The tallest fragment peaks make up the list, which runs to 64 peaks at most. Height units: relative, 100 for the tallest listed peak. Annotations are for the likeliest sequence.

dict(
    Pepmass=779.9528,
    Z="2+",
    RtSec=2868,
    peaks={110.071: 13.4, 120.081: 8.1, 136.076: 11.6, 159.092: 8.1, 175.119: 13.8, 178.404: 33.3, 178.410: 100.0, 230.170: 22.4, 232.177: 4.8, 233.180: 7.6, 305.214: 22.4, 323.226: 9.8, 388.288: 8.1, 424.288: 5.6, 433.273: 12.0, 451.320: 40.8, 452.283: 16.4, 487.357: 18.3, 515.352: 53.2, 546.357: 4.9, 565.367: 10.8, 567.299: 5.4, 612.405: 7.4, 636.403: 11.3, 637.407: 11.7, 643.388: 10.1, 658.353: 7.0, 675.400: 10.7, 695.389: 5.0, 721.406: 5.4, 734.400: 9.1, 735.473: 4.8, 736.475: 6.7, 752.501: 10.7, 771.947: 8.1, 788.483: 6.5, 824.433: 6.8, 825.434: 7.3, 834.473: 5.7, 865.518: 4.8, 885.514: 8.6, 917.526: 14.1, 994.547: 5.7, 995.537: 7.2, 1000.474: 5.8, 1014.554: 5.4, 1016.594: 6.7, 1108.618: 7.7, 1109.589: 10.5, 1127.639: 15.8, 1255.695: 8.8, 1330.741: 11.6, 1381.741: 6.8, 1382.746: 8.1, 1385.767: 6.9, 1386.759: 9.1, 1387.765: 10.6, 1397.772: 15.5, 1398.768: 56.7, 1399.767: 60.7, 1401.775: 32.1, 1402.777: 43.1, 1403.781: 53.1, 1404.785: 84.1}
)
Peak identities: 451.320 -> y1+, 695.389 -> y3+, 824.433 -> y4+, 994.547 -> y6+, 452.283 -> b1+, 565.367 -> b2+, 636.403 -> b3+, 735.473 -> b4+, 424.288 -> a1+, 120.081 -> immonium F, 305.214 -> whole tag
Leading candidate: [+304.2071]-FLAVEEDK[+304.2071]
Confidence in the match: 0.70
Runners-up: nothing close

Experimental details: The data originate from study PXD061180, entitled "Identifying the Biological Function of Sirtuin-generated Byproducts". The sample comes from Homo sapiens. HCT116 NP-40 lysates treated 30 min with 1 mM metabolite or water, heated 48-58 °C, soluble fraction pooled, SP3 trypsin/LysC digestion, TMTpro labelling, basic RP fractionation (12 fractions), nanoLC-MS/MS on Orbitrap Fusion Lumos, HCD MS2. Sample conditions: strain: HCT116; material: cell lysate; extract: soluble fraction after 48-58 °C heat gradient; multiplexed treatments: water control, O-acetyl-ADP-ribose, ADP-ribose, nicotinamide, NAD, AMP (1 mM each). Digestion: trypsin. Fragmentation was carried out by HCD, with Orbitrap Fusion Lumos as the instrument.